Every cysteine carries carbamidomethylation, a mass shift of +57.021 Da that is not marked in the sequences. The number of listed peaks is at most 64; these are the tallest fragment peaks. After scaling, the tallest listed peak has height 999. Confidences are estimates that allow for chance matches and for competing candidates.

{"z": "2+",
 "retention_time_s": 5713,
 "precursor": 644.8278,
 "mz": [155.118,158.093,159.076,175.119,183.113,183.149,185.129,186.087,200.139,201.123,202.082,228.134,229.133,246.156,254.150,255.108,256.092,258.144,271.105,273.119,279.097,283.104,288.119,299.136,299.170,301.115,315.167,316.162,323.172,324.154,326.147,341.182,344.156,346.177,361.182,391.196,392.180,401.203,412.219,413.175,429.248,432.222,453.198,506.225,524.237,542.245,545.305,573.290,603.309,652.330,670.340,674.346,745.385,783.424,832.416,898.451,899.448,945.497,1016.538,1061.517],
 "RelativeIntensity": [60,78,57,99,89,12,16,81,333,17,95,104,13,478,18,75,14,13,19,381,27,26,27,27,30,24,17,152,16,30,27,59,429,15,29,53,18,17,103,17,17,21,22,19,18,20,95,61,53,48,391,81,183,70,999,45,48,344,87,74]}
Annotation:
y1-NH3 158.093
b2 159.076
y1 175.119
internal IS-H2O 183.113
internal AI 185.129
internal NA 186.087
internal IS 201.123
internal SN 202.082
y2 246.156
b3-H2O 255.108
b3-NH3 256.092
b3 273.119
internal SAE 288.119
internal NAI 299.170
a4 316.162
b4-H2O 326.147
b4 344.156
y3 361.182
internal ISAE 401.203
y4 432.222
y5 545.305
y6 674.346
y7 745.385
y8 832.416
y9 945.497
y10 1016.538
Candidate: ASNAISAELADAR (99%)
Modified residues: none
Calculated mass: 1287.6419 Da
Mass error: -0.7 ppm
Cleavages seen: 11 of 12
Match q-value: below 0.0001
Protein match: Resistance-Nodulation-Cell Division (RND) multidrug efflux membrane fusion protein MexE (mexE, Q9I0Y9)
Position in protein: 133-145
Taxon: Pseudomonas aeruginosa
Precursor neutral mass: 1287.641 Da
Probable second peptide in the scan: NLYDLPPEEAK/2 at m/z 644.82, with b2 228.134, b3 391.196, b4 506.225, y5 573.290, y6 670.340, y7 783.424, y8 898.451, y9 1061.517

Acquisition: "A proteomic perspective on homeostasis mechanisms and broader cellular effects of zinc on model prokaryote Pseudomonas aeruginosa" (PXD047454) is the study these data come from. Material from Pseudomonas aeruginosa PAO1 was analysed. Sample conditions: material: cells; medium: M9 minimal medium; time: 16 h (mid-log phase). Digestion protease: trypsin. Instrument | Q Exactive.